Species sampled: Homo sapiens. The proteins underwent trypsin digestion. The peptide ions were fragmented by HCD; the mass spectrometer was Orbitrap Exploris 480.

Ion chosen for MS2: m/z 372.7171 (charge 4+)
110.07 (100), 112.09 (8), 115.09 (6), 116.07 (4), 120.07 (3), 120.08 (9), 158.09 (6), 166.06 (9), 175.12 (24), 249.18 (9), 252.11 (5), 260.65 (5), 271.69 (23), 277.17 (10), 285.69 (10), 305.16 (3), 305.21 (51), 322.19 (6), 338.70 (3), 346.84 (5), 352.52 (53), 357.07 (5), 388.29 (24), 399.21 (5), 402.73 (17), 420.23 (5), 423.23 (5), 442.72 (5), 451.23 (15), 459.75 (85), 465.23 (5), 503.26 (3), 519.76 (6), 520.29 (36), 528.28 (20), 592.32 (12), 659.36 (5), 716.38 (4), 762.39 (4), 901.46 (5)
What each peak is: 110.07 [imm(H)] | 112.09 [imm(R-NH3)] | 120.08 [imm(F)] | 158.09 [y1-NH3+] | 175.12 [y1+] | 252.11 [int(HN)] | 260.65 [y4++] | 277.17 [b2-NH3++] | 285.69 [b2++] | 305.16 [y2-NH3+] | 305.21 [cleaved tag] | 322.19 [y2+] | 338.70 [y5++] | 352.52 [y8+++] | 399.21 [int(NQR)] | 402.73 [y6++] | 423.23 [y3+] | 451.23 [y7-NH3++] | 459.75 [y7++] | 503.26 [y4-NH3+] | 519.76 [y8-NH3++] | 520.29 [y4+] | 528.28 [y8++] | 659.36 [y5-NH3+] | 901.46 [y7-NH3+]
Top candidate: K(tmtpro)HNQRPTFR (55%); alternatively (tmtpro)-KHNQRPTFR (40%)
Same sequence; the site is what is uncertain.
Protein: Filamin-A (FLNA, P21333); Position in protein: 92-100; Species: Homo sapiens; Measured neutral mass: 1486.839 Da